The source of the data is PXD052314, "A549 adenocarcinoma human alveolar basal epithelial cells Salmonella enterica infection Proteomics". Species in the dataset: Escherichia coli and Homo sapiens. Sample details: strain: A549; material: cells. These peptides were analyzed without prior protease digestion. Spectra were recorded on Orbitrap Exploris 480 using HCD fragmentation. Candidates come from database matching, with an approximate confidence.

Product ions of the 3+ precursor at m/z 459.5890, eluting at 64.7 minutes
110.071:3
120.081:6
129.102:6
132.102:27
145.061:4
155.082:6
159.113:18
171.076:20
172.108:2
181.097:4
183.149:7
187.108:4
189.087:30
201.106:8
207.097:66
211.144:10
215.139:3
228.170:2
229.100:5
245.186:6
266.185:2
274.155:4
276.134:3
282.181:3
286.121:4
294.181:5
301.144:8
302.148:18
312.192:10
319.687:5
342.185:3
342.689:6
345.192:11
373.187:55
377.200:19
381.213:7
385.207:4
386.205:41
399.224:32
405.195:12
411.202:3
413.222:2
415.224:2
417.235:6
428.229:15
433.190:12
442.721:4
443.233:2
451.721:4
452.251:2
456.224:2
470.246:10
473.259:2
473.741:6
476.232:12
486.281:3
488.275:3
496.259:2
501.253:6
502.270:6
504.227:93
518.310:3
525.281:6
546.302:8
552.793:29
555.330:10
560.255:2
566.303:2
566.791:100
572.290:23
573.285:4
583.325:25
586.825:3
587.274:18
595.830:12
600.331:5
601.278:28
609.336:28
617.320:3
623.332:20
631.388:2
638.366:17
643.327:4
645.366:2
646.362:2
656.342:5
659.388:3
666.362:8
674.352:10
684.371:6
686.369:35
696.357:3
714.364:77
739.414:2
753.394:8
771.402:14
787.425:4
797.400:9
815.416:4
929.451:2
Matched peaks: 132.102 y1 +L | 245.186 y2 +L | 595.830 y9 2+ | 645.366 y10 2+ +V | 187.108 b2 +SV | 587.274 b5 +ERD | 502.270 b8 2+ +IRF | 566.791 b9 2+ +E | 623.332 b10 2+ +L | 659.388 y5-H2O | 586.825 y9-H2O 2+ | 159.113 a2 | 120.081 imm F
Putative IDs:
1) SVERDIRFELL, firm
Mods: none; Calculated mass: 1375.7460 Da; Cleavages seen: 6 of 10; Protein: 26S proteasome regulatory subunit 7 (PSMC2, P35998); Residues: 363-373; Precursor neutral mass: 1375.745 Da; Order not fixed by the main ion series: E3-D5, I6-F8